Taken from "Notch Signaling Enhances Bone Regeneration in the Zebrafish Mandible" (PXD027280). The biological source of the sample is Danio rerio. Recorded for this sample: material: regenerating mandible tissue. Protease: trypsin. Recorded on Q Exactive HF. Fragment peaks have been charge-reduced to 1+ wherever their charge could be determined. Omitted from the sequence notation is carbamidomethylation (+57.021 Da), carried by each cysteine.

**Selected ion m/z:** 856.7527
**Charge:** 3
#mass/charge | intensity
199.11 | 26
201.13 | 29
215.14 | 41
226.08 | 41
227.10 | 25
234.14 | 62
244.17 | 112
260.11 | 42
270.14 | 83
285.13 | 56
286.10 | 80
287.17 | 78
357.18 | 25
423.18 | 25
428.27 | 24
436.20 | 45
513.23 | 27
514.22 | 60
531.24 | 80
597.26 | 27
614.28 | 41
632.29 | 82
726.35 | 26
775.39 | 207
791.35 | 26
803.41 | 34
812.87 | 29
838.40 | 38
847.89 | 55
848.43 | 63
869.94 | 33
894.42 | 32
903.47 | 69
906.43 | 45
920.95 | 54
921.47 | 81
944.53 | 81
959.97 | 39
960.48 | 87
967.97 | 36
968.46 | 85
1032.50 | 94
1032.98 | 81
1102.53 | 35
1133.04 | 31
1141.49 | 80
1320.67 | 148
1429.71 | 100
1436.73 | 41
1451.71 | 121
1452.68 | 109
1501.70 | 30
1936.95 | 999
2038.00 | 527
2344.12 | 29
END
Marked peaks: 234.14 y2, 436.20 y4, 775.39 y7, 903.47 y8, 1320.67 y12, 1451.71 y13, 726.35 y13^2, 869.94 y16^2, 1936.95 y18, 2038.00 y19, 531.24 b5, 632.29 b6, 959.97 y18-H2O^2, 960.48 y18-NH3^2, 286.10 b3-H2O, 513.23 b5-H2O, 514.22 b5-NH3, 614.28 b6-H2O, 199.11 int(TP), 201.13 int(SI), 215.14 int(LT), 227.10 int(PE)
Putative IDs:
#1 SSENLTPTSSIMTTNTKPEISDSK 0.90
Precursor error: +3.5 ppm
Taxon: Danio rerio
Measured neutral mass: 2567.236 Da
Residues the ladder does not order: S1-L5, P7-T8, S9-I11, T13-T16, P18-I20, S21-D22, S23-K24